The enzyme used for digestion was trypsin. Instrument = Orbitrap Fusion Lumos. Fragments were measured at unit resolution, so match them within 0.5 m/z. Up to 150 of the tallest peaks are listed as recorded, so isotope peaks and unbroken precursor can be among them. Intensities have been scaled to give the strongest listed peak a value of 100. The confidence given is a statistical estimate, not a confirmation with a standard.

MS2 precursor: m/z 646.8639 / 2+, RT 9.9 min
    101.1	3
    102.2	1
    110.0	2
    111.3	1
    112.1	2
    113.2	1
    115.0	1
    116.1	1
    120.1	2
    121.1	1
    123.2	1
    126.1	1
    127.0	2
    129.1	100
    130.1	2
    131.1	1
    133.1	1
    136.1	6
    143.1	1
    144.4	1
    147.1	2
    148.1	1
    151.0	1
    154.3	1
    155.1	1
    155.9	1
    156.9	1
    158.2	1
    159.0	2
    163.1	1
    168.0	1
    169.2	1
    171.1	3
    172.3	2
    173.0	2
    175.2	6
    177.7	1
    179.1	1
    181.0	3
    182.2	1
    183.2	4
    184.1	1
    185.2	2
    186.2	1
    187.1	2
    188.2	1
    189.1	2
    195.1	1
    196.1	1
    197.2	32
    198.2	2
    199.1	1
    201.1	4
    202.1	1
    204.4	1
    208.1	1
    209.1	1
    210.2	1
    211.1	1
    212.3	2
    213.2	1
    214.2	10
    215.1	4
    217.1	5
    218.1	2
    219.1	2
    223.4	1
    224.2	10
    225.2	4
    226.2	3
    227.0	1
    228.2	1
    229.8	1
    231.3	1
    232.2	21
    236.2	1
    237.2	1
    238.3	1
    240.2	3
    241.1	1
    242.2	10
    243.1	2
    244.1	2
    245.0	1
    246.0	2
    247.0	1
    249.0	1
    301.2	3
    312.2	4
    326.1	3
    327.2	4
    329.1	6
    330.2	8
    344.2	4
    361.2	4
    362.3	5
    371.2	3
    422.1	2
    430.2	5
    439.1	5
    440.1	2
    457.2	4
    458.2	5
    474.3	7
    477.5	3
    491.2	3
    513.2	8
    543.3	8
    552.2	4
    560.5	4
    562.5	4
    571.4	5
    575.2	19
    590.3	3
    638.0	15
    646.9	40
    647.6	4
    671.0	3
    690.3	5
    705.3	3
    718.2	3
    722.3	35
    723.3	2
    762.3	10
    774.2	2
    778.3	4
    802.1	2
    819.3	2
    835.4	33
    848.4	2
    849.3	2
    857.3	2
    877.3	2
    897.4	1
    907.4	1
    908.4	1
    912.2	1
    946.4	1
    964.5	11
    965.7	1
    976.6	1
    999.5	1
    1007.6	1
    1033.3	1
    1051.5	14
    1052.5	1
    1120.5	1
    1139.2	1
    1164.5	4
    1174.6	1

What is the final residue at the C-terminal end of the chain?
Arginine, symbol R.

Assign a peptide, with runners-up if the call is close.
KISELFTLEGR
How sure: 99%

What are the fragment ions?
y6 at 722.3 | y7 at 835.4 | y2 at 232.2 | y5 at 575.2 | parent-H2O²⁺ at 638.0 | y9 at 1051.5 | y8 at 964.5 | b2 at 242.2 | a2 at 214.2 | b2-H2O at 224.2 | a5 at 543.3 | y4 at 474.3 | y1 at 175.2 | b3 at 329.1 | a6 at 690.3 | b4 at 458.2 | b5 at 571.4 | a4 at 430.2 | y10 at 1164.5 | y4-NH3 at 457.2 | y3 at 361.2 | b3-NH3 at 312.2 | y6-NH3 at 705.3 | a3 at 301.2 | a1 at 101.1 | immonium F at 120.1 | y6+i at 723.3 | y9+i at 1052.5